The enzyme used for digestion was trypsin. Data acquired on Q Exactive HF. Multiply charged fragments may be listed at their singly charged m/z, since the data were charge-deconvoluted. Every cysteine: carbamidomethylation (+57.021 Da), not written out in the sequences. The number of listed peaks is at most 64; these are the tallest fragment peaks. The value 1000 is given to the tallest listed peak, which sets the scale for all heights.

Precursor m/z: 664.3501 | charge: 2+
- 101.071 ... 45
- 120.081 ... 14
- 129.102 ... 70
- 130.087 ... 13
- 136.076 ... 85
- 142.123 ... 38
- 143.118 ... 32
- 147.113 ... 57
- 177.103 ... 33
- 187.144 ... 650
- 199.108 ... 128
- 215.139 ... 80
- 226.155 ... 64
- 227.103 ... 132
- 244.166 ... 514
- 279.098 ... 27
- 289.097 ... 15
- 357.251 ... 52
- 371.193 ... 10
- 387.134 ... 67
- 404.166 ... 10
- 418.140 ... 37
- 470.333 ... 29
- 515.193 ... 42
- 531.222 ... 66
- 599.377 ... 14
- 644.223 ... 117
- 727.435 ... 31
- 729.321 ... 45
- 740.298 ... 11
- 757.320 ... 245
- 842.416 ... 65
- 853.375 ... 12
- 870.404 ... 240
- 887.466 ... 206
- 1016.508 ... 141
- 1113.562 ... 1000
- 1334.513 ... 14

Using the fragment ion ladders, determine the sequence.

In neutral form, the 2+ precursor at m/z 664.3501 has a mass of 1326.686 Da.

Reading the y ions from the C-terminus, with water plus a proton (19.018) as the start:
y1 147.113: +128.095 = K
y2 244.166: +97.053 = P
y3 357.251: +113.085 = L/I
y4 470.333: +113.082 = L/I
y5 599.377: +129.044 = E
y6 727.435: +128.058 = Q
y7 887.466: +160.031 = C(+57.02)
y8 1016.508: +129.042 = E
y9 1113.562: +97.054 = P
How far from the last y ion to MH+? 214.13 = a gap that fits L/I + T (order open)

b ions: N-terminus first, starting mass one proton (1.007):
b2 215.139: +214.132 = a gap that fits L/I + T (order open)
b? 729.321: +514.182 = a stretch that the mass alone does not identify

Reading, N- to C-terminus: <214.132>PECQELLPK (unresolved stretches are given as masses). L is written for L/I.

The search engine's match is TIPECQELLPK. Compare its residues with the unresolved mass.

214.132: TI, 214.132 by calculation
Its calculated mass is 1326.685 Da, and the precursor gives 1326.686.

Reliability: very high, 99%
Assignments: Q immonium (101.071), y1-H2O (129.102), y1-NH3 (130.087), y1 (147.113), a2 (187.144), int. PE-CO (199.108), b2 (215.139), y2-H2O (226.155), int. PE (227.103), y2 (244.166), int. CQ (289.097), y3 (357.251), int. QEL (371.193), int. PEC (387.134), int. ECQ (418.140), y4 (470.333), int. PECQ (515.193), int. CQEL (531.222), y5 (599.377), y6 (727.435), b6 (729.321), int. PECQEL (757.320), y7 (887.466), y8 (1016.508), y9 (1113.562)